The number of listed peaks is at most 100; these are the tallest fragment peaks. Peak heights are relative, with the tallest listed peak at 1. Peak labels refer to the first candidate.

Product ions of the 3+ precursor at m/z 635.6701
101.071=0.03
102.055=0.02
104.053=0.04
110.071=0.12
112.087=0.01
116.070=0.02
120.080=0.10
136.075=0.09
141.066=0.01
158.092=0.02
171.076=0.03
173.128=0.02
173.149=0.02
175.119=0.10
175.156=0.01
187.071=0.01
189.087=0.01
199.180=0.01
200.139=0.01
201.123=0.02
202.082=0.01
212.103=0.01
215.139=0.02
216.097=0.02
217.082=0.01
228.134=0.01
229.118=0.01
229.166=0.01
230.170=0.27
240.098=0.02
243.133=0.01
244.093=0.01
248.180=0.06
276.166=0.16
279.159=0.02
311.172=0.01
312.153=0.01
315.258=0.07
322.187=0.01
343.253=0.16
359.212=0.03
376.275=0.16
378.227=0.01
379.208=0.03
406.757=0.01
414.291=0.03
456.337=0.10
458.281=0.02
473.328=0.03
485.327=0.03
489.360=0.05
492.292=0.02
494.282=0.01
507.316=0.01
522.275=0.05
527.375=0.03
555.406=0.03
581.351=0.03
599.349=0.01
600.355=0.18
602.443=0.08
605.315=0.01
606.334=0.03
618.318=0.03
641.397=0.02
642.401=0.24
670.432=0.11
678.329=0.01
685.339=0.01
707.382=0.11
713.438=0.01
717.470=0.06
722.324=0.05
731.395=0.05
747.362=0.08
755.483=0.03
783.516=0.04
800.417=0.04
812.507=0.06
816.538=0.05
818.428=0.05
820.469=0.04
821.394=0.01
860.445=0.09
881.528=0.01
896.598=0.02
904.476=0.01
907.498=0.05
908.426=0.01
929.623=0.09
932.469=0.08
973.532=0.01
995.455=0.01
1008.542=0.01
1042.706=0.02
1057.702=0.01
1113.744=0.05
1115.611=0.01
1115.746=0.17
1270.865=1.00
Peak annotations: 175.119 = y1 +R, 276.166 = y2 +T, 618.318 = y5 +NLD, 747.362 = y6 +E, 860.445 = y7 +I, 973.532 = y8 +I, 343.253 = b1 +(+229.16)-I, 414.291 = b2 +A, 485.327 = b3 +A, 600.355 = b4 +D, 731.395 = b5 +M, 818.428 = b6 +S, 932.469 = b7 +N, 158.092 = y1-NH3, 800.417 = b6-H2O, 315.258 = a1, 904.476 = a7, 102.055 = E immonium, 104.053 = M immonium, 112.087 = R-NH3 immonium, 230.170 = tag ion
Peptide matches:
1. (+229.16)-IAADMSNIIENLDTR (confidence 99%)
PTMs: a TMT 6/10/11-plex tag on the N-terminus | Chemical formula: C77[13C]4H138N21[15N]O28S | Calculated mass: 1903.9876 Da | Share of listed intensity explained: 28% | Cleavages seen: 12 of 14 | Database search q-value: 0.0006 | Protein: Phospholipase D1 (PLD1, Q13393) | Protein positions: 17-31

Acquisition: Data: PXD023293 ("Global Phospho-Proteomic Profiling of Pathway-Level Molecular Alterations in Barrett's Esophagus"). The sample derives from Homo sapiens. Recorded for this sample: material: esophageal biopsy; multiplexed: Barrett's esophagus, paired adjacent normal and non-Barrett's control biopsies. The proteins underwent trypsin digestion. Mass spectrometer used: Q Exactive HF-X. Peaks come from MaxQuant's processed lists, in which most multiply charged fragments are given as 1+.